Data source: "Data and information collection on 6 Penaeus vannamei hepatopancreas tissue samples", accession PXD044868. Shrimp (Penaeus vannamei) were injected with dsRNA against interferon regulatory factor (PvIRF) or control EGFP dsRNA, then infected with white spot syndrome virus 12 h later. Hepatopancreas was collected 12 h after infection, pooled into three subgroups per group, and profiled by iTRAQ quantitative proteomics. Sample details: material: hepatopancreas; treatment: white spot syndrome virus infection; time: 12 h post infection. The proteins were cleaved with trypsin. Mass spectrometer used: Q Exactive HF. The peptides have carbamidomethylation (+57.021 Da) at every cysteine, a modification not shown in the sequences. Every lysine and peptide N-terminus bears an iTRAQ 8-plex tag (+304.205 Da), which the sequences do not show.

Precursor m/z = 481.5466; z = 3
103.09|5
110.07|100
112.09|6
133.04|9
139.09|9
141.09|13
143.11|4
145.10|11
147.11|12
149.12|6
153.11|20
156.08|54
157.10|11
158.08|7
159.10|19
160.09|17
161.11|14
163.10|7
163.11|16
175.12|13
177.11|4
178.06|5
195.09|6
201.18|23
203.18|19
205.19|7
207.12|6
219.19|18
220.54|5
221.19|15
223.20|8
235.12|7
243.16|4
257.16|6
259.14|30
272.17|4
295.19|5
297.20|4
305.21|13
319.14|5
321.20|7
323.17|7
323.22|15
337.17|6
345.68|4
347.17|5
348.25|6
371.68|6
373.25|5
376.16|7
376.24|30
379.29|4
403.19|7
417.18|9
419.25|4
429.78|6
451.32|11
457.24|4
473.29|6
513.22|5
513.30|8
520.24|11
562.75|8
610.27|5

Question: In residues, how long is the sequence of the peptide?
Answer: Number of residues: 9.

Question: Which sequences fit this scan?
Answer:
#1 AHCCPHGYH (99%)

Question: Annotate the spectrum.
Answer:
- imm(H), 110.07
- y1, 156.08
- b1, 376.24
- b4++, 417.18
- imm(C(cam)), 133.04
- b2, 513.30
- b7++, 562.75
- y3, 376.16
- b2++, 257.16
- a1, 348.25
- b3++, 337.17
- y4, 513.22
- y5, 610.27
- y2, 319.14

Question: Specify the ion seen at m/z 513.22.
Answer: mz=513.22; ion=y4; description=the last 4 residues (HGYH), charge 1+